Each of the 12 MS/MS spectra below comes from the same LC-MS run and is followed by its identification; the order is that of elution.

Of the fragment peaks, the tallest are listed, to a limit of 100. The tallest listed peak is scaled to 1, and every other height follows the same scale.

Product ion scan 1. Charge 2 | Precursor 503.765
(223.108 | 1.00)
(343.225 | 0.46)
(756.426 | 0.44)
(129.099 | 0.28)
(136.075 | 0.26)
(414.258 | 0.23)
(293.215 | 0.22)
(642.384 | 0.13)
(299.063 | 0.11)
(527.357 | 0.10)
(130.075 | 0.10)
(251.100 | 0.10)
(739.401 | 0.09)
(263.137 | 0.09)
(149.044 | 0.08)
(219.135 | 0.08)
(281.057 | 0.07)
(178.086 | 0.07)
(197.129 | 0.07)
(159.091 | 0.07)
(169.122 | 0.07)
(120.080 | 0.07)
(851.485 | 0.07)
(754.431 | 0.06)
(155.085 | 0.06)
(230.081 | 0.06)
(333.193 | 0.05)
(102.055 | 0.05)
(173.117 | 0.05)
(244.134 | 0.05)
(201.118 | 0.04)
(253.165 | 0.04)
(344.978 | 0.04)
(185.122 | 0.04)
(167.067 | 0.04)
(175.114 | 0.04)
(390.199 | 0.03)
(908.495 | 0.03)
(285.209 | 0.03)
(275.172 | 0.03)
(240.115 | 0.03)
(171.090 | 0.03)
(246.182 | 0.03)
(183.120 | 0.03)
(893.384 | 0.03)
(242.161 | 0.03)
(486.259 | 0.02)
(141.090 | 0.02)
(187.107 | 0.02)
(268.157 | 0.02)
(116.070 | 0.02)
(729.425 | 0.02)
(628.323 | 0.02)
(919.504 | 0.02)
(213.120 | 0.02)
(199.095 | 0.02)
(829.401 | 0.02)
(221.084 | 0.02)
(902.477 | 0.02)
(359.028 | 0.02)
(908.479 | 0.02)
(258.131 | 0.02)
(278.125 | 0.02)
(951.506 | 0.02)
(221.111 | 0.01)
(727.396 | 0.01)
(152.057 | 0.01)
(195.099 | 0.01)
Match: SYNDIAPVK
Est. probability: 0.99
Calculated monoisotopic mass: 1005.5131 Da; Share of listed intensity explained: 39%; Backbone bonds with an ion: 4 of 8
Identified fragments: 246.182: y2 +VK, 527.357: y5 +IAP, 642.384: y6 +D, 756.426: y7 +N, 251.100: b2 +SY, 739.401: y7-NH3, 223.108: a2, 136.075: immonium Y

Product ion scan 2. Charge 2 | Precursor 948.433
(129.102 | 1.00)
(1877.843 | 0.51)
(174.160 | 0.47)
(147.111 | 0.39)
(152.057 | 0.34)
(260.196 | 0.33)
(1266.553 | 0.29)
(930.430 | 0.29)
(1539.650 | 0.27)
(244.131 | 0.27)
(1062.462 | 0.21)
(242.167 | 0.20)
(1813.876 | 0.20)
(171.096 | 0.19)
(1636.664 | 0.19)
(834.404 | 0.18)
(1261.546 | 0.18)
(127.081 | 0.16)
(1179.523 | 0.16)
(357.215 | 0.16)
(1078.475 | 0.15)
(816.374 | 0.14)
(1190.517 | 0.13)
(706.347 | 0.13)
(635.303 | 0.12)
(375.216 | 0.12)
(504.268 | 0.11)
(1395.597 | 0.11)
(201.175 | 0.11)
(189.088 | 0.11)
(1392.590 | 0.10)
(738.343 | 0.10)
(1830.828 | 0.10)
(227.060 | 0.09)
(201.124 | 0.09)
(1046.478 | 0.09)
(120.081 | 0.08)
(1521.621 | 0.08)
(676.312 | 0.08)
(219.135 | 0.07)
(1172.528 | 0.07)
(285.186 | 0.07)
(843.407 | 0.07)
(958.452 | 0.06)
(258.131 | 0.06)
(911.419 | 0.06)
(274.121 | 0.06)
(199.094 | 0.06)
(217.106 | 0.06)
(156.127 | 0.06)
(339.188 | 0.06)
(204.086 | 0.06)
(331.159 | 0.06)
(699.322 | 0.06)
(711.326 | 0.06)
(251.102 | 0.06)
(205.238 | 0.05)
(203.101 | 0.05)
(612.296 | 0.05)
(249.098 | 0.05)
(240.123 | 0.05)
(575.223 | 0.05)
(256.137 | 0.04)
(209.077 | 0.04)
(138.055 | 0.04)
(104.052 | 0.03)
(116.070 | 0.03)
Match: KIM[+15.9949]ENNEPAM[+15.9949]AMEDLK
Est. probability: 0.90
Calculated monoisotopic mass: 1894.8475 Da; Share of listed intensity explained: 32%; Backbone bonds with an ion: 6 of 15
Identified fragments: 147.111: y1 +K, 260.196: y2 +L, 504.268: y4 +ED, 635.303: y5 +M, 706.347: y6 +A, 1190.517: b10, 1261.546: b11 +A, 1392.590: b12 +M, 1521.621: b13 +E, 1636.664: b14 +D, 129.102: y1-H2O, 357.215: y3-H2O, 1172.528: b10-H2O, 104.052: immonium M

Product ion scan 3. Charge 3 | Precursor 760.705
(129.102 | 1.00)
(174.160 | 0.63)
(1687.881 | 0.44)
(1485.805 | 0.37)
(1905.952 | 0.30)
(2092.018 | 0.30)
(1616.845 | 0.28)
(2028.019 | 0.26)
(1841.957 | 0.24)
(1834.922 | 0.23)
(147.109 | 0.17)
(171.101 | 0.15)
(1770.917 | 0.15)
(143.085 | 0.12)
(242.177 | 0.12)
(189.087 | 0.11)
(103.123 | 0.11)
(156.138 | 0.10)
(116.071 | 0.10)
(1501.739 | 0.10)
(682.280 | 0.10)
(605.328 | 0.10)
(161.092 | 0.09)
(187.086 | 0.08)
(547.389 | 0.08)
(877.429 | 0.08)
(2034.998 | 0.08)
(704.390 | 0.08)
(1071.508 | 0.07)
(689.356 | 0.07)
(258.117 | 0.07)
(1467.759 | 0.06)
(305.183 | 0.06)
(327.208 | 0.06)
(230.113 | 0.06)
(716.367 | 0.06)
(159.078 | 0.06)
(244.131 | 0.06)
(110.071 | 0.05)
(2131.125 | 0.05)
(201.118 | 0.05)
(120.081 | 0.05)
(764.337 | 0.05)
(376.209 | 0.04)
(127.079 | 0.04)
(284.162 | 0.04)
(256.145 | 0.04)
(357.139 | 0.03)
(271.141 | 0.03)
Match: STGEAM[+15.9949]AMGERPSAALVSAAASAK
Est. probability: 0.85
Calculated monoisotopic mass: 2279.0886 Da; Share of listed intensity explained: 59%; Backbone bonds with an ion: 10 of 23
Identified fragments: 305.183: y3 +SAK, 605.328: y7, 704.390: y8 +V, 1485.805: y16, 1616.845: y17 +M, 1687.881: y18 +A, 1834.922: y19 +M[+15.9949], 1905.952: y20 +A, 2034.998: y21 +E, 2092.018: y22 +G, 189.087: b2 +ST, 129.102: y1-H2O, 1770.917: y19-CH4SO, 1841.957: y20-CH4SO, 2028.019: y22-CH4SO, 357.139: b4-H2O, 161.092: a2, 230.113: internal SAA

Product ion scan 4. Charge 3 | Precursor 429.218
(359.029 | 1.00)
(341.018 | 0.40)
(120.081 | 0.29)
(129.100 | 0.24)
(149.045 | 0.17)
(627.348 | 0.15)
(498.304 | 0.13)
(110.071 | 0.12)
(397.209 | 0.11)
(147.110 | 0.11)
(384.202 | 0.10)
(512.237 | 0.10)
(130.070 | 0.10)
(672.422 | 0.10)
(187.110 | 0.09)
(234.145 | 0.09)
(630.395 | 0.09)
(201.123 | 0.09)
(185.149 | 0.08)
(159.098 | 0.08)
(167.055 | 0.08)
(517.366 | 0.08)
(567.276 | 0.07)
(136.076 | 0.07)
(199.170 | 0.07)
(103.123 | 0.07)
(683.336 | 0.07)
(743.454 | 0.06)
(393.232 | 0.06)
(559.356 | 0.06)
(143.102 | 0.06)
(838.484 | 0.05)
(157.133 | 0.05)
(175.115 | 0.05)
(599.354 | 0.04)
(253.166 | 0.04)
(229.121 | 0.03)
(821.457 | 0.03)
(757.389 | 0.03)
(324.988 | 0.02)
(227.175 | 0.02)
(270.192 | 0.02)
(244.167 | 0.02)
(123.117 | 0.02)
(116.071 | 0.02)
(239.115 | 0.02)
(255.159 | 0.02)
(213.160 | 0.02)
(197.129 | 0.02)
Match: IRLDEFDYSK
Est. probability: 0.99
Calculated monoisotopic mass: 1284.6350 Da; Share of listed intensity explained: 24%; Backbone bonds with an ion: 7 of 9
Identified fragments: 147.110: y1 +K, 234.145: y2 +S, 397.209: y3 +Y, 512.237: y4 +D, 270.192: b2 +IR, 498.304: b4 +LD, 627.348: b5 +E, 253.166: b2-NH3, 757.389: b6-NH3, 599.354: a5, 120.081: immonium F, 136.076: immonium Y

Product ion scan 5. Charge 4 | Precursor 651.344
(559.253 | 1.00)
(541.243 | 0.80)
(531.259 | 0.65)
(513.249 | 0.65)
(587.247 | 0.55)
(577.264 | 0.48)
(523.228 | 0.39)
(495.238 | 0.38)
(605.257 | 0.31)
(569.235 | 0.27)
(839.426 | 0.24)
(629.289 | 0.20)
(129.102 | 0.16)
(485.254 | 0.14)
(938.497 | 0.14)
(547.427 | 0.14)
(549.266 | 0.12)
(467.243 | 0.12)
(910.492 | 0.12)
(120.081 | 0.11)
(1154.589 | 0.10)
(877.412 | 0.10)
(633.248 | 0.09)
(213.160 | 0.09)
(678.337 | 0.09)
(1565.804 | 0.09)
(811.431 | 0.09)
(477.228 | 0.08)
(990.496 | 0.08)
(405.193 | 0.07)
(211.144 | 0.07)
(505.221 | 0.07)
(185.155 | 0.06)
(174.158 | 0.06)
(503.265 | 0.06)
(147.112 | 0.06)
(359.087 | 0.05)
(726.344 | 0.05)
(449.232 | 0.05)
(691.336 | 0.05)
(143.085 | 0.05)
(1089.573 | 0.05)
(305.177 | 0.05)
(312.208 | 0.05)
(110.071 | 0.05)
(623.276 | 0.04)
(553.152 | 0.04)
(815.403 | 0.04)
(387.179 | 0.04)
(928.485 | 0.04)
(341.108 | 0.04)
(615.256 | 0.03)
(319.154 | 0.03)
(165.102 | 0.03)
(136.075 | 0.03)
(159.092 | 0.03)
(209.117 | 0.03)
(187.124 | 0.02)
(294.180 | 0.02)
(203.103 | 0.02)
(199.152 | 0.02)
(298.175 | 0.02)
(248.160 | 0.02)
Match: REEDVPLVVPISNPEHLEMIGTK
Est. probability: 0.90
Calculated monoisotopic mass: 2601.3472 Da; Share of listed intensity explained: 16%; Backbone bonds with an ion: 11 of 22
Identified fragments: 147.112: y1 +K, 248.160: y2 +T, 305.177: y3 +G, 678.337: y6 +EMI, 928.485: y8 +HL, 1154.589: y10 +PE, 1565.804: y14, 629.289: b5, 726.344: b6 +P, 839.426: b7 +L, 938.497: b8 +V, 129.102: y1-H2O, 910.492: y8-H2O, 811.431: a7, 110.071: immonium H

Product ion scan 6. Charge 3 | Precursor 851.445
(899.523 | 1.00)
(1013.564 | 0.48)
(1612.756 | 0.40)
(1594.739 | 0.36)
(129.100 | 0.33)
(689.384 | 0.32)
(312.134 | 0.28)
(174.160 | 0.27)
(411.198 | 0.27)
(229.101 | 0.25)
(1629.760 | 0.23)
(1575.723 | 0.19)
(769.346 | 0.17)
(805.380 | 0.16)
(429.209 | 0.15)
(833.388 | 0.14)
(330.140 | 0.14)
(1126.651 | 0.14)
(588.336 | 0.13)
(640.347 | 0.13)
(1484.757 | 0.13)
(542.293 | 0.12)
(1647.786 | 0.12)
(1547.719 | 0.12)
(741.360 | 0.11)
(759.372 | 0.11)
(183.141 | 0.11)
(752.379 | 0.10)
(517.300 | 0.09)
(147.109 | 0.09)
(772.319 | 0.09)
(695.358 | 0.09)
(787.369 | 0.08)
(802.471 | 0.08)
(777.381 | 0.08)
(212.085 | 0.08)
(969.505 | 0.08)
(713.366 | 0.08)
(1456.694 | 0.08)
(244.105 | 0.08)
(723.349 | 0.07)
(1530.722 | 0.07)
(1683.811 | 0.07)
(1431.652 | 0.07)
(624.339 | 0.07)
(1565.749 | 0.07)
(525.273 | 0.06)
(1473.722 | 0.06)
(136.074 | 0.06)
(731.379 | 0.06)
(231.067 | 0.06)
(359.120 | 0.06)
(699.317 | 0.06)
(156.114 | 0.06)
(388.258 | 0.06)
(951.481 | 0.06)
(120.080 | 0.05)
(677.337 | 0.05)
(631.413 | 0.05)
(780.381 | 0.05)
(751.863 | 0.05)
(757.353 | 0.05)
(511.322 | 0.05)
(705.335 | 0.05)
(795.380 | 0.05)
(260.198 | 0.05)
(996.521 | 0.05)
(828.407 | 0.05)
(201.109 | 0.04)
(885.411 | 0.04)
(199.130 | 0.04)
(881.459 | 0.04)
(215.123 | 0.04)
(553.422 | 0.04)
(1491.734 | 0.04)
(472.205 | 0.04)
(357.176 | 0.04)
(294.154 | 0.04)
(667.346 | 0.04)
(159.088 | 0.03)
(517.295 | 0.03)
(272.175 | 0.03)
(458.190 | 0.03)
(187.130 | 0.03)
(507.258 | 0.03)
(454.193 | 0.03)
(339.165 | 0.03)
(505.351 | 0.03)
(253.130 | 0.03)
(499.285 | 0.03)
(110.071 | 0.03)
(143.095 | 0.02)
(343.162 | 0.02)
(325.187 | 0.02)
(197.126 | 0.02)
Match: NNTVIVAEGAVDDQLNPITAEQIK
Est. probability: 0.99
Calculated monoisotopic mass: 2551.3130 Da; Share of listed intensity explained: 39%; Backbone bonds with an ion: 14 of 23
Identified fragments: 260.198: y2 +IK, 388.258: y3 +Q, 517.300: y4 +E, 588.336: y5 +A, 689.384: y6 +T, 802.471: y7 +I, 899.523: y8 +P, 1013.564: y9 +N, 1126.651: y10 +L, 1484.757: y13 +DDQ, 330.140: b3 +NNT, 429.209: b4 +V, 542.293: b5 +I, 969.505: b10, 499.285: y4-H2O, 312.134: b3-H2O, 411.198: b4-H2O, 525.273: b5-NH3, 624.339: b6-NH3, 325.187: internal LNP, 343.162: internal GAVD, 357.176: internal DQL, 359.120: internal DDQ, 458.190: internal VDDQ, 472.205: internal DDQL

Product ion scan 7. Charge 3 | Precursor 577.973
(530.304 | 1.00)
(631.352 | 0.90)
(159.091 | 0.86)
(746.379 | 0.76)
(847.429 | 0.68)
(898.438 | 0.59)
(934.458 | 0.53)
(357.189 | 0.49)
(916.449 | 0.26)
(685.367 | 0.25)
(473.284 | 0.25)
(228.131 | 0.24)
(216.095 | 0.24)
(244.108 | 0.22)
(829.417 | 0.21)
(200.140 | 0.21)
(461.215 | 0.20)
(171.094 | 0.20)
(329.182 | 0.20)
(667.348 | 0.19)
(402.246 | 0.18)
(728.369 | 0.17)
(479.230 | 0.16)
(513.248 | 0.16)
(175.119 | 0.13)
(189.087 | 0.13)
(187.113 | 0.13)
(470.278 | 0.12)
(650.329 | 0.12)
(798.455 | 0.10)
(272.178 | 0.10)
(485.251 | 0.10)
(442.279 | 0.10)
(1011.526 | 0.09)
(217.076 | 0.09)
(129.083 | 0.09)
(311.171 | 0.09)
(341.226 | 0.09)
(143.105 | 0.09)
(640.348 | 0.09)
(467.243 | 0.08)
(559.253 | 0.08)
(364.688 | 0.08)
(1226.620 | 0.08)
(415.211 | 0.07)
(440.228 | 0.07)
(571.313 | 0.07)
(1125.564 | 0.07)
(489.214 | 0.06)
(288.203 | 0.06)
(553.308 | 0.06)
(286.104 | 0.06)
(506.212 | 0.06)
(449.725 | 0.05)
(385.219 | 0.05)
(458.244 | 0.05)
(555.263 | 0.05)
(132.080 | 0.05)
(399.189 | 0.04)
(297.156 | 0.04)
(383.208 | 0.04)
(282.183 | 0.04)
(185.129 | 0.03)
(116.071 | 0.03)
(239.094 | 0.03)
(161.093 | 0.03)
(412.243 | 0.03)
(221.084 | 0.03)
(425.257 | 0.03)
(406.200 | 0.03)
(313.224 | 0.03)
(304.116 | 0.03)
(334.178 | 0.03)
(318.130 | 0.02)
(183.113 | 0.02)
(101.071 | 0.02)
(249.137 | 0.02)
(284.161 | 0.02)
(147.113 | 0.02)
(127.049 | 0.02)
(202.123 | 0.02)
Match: LGWLTNLSTDTGANLR
Est. probability: 0.99
Calculated monoisotopic mass: 1730.8951 Da; Share of listed intensity explained: 64%; Backbone bonds with an ion: 12 of 15
Identified fragments: 175.119: y1 +R, 288.203: y2 +L, 402.246: y3 +N, 473.284: y4 +A, 530.304: y5 +G, 631.352: y6 +T, 746.379: y7 +D, 847.429: y8 +T, 934.458: y9 +S, 357.189: b3 +LGW, 470.278: b4 +L, 685.367: b6 +TN, 798.455: b7 +L, 385.219: y3-NH3, 728.369: y7-H2O, 364.688: y7-H2O++, 829.417: y8-H2O, 415.211: y8-H2O++, 916.449: y9-H2O, 442.279: a4, 161.093: internal ST-CO, 189.087: internal ST, 244.108: internal GW, 286.104: internal STD-H2O, 304.116: internal STD, 311.171: internal LTN-H2O, 318.130: internal TDT, 329.182: internal LTN, 159.091: immonium W

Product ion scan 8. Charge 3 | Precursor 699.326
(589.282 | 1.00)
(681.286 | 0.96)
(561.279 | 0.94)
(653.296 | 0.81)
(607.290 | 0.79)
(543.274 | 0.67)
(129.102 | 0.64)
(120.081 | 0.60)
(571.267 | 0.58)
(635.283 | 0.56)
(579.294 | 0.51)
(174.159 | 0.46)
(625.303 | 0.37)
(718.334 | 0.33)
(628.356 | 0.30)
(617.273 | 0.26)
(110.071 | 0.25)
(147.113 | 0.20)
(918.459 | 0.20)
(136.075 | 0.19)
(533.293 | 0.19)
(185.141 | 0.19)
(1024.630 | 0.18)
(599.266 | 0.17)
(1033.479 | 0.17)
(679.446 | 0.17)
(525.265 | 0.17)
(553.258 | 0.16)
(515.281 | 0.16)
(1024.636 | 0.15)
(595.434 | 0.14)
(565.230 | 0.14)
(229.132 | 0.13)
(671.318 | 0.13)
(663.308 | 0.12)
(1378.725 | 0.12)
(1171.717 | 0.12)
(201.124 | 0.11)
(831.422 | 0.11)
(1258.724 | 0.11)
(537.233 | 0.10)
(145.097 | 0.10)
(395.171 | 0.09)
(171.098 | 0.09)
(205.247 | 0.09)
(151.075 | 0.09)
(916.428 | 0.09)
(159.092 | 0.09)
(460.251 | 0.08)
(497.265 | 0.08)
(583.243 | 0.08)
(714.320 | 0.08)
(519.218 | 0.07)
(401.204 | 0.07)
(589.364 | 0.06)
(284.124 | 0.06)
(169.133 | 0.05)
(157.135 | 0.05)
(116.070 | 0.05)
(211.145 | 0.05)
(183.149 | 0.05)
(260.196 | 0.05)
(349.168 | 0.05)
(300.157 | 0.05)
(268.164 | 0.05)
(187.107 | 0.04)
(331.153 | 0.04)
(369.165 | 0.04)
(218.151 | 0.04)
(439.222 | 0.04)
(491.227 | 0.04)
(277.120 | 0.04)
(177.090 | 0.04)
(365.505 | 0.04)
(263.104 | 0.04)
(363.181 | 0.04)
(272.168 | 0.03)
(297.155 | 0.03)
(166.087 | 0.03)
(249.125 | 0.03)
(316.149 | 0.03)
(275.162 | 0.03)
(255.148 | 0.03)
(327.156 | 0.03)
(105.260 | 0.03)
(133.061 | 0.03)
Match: TALDLSEDAFDSLEENQAK
Est. probability: 0.90
Calculated monoisotopic mass: 2094.9593 Da; Share of listed intensity explained: 17%; Backbone bonds with an ion: 9 of 18
Identified fragments: 147.113: y1 +K, 218.151: y2 +A, 460.251: y4 +NQ, 718.334: y6 +EE, 831.422: y7 +L, 918.459: y8 +S, 1033.479: y9 +D, 401.204: b4, 916.428: b9, 129.102: y1-H2O, 201.124: y2-NH3, 268.164: b3-H2O, 145.097: a2, 120.081: immonium F

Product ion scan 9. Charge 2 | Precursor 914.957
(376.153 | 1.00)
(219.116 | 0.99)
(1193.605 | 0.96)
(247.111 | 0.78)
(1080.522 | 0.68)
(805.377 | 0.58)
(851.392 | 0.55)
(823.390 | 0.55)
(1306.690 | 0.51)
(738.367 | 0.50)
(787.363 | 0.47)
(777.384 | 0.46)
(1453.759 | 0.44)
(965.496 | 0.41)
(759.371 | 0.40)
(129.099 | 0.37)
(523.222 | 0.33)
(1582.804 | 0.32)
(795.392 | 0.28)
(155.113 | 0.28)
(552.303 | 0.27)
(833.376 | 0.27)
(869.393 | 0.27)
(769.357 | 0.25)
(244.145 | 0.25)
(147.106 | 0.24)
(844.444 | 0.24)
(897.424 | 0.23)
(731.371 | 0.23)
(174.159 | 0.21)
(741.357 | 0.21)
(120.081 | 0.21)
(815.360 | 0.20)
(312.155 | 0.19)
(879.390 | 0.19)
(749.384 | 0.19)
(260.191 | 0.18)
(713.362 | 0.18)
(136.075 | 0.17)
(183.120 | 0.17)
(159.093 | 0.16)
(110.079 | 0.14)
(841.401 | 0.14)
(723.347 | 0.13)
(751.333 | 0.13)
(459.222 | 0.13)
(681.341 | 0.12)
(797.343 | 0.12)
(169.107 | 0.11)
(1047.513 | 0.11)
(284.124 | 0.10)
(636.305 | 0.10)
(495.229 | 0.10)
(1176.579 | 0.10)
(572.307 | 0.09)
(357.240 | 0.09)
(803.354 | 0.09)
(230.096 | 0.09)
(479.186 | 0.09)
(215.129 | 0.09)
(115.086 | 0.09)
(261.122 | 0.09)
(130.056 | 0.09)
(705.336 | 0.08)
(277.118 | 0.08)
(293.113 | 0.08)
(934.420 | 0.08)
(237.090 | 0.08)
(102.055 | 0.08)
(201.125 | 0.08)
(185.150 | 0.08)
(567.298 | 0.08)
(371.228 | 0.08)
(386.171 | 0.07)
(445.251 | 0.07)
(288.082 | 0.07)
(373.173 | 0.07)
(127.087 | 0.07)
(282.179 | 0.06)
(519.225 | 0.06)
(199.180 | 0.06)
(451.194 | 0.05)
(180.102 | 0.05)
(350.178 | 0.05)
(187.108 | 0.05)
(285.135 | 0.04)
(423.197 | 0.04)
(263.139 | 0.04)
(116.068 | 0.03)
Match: M[+15.9949]VEFLLDNLGEYEIK
Est. probability: 0.99
Calculated monoisotopic mass: 1827.8965 Da; Share of listed intensity explained: 46%; Backbone bonds with an ion: 9 of 14
Identified fragments: 552.303: y4, 681.341: y5 +E, 738.367: y6 +G, 965.496: y8 +NL, 1080.522: y9 +D, 1193.605: y10 +L, 1306.690: y11 +L, 1453.759: y12 +F, 1582.804: y13 +E, 247.111: b2 +M[+15.9949]V, 376.153: b3 +E, 523.222: b4 +F, 636.305: b5 +L, 749.384: b6 +L, 371.228: y3-H2O, 1176.579: y10-NH3, 312.155: b3-CH4SO, 459.222: b4-CH4SO, 572.307: b5-CH4SO, 219.116: a2, 495.229: a4, 277.118: internal EF, 293.113: internal EY, 102.055: immonium E, 120.081: immonium F, 136.075: immonium Y

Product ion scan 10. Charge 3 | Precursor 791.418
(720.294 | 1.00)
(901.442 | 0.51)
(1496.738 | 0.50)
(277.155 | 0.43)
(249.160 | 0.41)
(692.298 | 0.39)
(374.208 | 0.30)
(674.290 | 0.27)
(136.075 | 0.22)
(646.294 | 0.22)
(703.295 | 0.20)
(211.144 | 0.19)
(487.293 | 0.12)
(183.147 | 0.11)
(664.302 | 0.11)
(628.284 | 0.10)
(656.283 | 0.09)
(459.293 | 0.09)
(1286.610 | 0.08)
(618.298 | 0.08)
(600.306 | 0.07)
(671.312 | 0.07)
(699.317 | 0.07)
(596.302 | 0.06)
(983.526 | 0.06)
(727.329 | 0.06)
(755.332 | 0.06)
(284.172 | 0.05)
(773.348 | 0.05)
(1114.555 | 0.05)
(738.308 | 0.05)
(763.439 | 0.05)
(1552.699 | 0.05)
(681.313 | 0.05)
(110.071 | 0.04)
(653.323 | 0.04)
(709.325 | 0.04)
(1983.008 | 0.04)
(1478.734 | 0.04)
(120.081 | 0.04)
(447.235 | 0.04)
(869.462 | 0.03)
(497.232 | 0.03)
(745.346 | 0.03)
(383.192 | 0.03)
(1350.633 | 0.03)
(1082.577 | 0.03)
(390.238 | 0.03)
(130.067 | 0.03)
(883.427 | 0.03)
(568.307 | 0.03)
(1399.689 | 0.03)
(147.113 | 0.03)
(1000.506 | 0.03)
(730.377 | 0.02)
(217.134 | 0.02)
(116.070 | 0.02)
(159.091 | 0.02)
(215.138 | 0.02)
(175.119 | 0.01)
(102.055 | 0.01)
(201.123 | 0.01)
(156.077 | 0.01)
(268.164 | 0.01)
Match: IYIPLYLPLGDNVPDLEYHK
Est. probability: 0.90
Calculated monoisotopic mass: 2371.2464 Da; Share of listed intensity explained: 46%; Backbone bonds with an ion: 13 of 19
Identified fragments: 147.113: y1 +K, 284.172: y2 +H, 447.235: y3 +Y, 901.442: y7, 1000.506: y8 +V, 1114.555: y9 +N, 1286.610: y11 +GD, 1399.689: y12 +L, 1496.738: y13 +P, 1983.008: y17, 277.155: b2 +IY, 390.238: b3 +I, 487.293: b4 +P, 763.439: b6 +LY, 883.427: y7-H2O, 1478.734: y13-H2O, 249.160: a2, 268.164: internal PLG, 374.208: internal YIP, 383.192: internal PLGD, 497.232: internal PLGDN, 596.302: internal PLGDNV, 755.332: internal PDLEYH, 102.055: immonium E, 110.071: immonium H, 136.075: immonium Y

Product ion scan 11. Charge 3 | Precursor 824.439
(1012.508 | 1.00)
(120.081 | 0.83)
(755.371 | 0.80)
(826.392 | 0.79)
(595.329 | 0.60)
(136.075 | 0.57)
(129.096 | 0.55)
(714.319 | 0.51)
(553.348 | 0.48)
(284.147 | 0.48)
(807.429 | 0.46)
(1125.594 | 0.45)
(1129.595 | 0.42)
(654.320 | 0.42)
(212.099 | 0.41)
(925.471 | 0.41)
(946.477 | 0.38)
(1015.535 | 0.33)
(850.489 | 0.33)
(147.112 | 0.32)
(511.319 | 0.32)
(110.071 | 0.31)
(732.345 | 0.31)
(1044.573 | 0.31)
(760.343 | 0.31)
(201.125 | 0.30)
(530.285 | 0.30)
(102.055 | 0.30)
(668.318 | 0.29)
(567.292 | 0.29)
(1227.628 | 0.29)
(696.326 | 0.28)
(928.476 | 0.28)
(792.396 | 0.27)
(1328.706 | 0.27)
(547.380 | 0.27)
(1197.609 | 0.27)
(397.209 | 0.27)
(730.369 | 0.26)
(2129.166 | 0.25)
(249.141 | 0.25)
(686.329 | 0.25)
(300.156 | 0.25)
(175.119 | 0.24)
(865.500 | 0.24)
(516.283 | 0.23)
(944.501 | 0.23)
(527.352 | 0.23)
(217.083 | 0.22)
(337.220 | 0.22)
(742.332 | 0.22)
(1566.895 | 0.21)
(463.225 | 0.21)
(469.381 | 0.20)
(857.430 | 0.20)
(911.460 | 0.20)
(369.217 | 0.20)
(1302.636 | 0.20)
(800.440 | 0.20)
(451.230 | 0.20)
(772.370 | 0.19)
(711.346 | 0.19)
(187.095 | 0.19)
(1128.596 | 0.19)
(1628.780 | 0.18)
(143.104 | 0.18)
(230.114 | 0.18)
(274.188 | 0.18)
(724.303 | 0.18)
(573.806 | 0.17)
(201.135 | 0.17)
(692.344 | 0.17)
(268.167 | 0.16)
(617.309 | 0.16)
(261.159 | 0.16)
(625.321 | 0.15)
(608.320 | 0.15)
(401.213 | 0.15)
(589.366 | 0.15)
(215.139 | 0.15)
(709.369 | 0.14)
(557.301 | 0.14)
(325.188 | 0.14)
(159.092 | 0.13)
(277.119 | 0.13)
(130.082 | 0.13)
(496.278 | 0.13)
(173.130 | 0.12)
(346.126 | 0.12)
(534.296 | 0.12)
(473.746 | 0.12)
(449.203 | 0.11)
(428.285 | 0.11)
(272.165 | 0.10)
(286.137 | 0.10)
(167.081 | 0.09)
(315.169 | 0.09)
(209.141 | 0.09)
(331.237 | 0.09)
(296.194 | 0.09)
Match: RFPPSLTM[+15.9949]LSSILSVATSGFTSR
Est. probability: 0.99
Calculated monoisotopic mass: 2470.2890 Da; Share of listed intensity explained: 31%; Backbone bonds with an ion: 12 of 22
Identified fragments: 175.119: y1 +R, 567.292: y5, 284.147: y5++, 654.320: y6 +S, 755.371: y7 +T, 826.392: y8 +A, 925.471: y9 +V, 1012.508: y10 +S, 1125.594: y11 +L, 946.477: b8, 473.746: b8++, 530.285: b9++ +L, 573.806: b10++ +S, 617.309: b11++ +S, 928.476: b8-H2O, 1128.596: b10-H2O, 608.320: b11-H2O++, 1328.706: b12-H2O, 944.501: b18-NH3++, 449.203: internal SLTM[+15.9949], 496.278: internal PPSLT, 120.081: immonium F

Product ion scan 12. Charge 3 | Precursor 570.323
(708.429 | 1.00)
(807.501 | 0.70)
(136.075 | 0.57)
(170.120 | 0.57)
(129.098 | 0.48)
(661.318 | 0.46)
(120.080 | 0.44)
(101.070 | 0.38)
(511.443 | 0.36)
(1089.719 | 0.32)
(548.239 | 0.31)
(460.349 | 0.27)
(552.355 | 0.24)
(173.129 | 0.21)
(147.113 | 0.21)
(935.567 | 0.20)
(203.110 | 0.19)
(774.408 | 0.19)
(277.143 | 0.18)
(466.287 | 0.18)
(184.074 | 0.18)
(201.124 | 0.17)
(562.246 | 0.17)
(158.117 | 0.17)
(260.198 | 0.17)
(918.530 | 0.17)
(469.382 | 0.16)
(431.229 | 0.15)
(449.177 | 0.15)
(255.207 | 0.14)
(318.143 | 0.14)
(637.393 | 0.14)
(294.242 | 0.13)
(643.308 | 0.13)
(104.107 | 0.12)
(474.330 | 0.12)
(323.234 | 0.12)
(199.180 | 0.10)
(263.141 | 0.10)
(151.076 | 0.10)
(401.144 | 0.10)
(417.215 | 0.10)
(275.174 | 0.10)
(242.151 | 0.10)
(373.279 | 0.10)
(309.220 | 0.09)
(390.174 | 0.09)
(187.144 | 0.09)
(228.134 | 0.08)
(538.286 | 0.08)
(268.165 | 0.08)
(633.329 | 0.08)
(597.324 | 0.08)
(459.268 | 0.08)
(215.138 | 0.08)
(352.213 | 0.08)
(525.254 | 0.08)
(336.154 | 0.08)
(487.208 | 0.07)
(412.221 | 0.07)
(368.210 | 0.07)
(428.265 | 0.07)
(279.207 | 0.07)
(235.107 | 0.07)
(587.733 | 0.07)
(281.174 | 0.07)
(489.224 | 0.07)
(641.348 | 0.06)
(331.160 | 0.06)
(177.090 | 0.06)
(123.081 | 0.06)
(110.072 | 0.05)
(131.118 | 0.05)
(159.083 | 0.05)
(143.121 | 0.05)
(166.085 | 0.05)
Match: VTAM[+15.9949]ELLQVYATILK
Est. probability: 0.98
Calculated monoisotopic mass: 1707.9481 Da; Share of listed intensity explained: 43%; Backbone bonds with an ion: 10 of 14
Identified fragments: 147.113: y1 +K, 260.198: y2 +L, 373.279: y3 +I, 187.144: y3++, 474.330: y4 +T, 708.429: y6 +YA, 807.501: y7 +V, 935.567: y8 +Q, 201.124: b2 +VT, 548.239: b5 +AM[+15.9949]E, 661.318: b6 +L, 774.408: b7 +L, 918.530: y8-NH3, 597.324: b6-CH4SO, 643.308: b6-H2O, 173.129: a2, 633.329: a6, 318.143: internal YAT-H2O, 336.154: internal YAT, 101.070: immonium Q, 136.075: immonium Y

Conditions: The enzyme used for digestion was trypsin.